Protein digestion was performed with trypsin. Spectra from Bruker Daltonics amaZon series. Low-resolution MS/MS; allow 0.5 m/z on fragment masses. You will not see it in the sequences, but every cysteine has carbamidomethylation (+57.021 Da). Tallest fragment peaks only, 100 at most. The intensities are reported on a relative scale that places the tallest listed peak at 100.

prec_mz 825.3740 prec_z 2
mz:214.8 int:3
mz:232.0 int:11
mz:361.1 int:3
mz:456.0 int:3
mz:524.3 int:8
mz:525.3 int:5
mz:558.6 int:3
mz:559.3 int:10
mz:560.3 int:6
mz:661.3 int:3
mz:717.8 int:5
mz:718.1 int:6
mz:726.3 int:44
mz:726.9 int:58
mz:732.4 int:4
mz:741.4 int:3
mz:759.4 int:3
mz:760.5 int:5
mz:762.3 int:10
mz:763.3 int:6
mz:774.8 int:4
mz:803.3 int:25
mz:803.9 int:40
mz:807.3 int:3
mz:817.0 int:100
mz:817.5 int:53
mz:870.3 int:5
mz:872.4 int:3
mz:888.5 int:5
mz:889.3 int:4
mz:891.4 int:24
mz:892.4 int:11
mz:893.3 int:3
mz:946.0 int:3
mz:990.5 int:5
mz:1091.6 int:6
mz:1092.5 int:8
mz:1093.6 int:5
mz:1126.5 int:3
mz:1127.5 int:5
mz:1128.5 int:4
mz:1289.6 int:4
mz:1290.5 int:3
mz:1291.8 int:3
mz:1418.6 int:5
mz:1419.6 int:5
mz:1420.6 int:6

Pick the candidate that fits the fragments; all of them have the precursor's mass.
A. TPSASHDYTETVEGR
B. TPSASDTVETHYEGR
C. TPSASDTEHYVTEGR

Candidate B: TPSASDTVETHYEGR. The counts of b and y ions that match are 6 for A, 16 for B and 9 for C.

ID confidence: 99%
Fragment annotation:
* 232.0 = y2
* 361.1 = y3
* 524.3 = y4
* 661.3 = y5
* 762.3 = y6
* 891.4 = y7
* 990.5 = y8
* 1091.6 = y9
* 726.3 = y13^2
* 774.8 = y14^2
* 559.3 = b6
* 759.4 = b8
* 888.5 = b9
* 1126.5 = b11
* 1289.6 = b12
* 1418.6 = b13
* 741.4 = b8-18
* 870.3 = b9-18
* 763.3 = y6 13C
* 889.3 = b9 13C
* 892.4 = y7 13C
* 1290.5 = b12 13C
* 1419.6 = b13 13C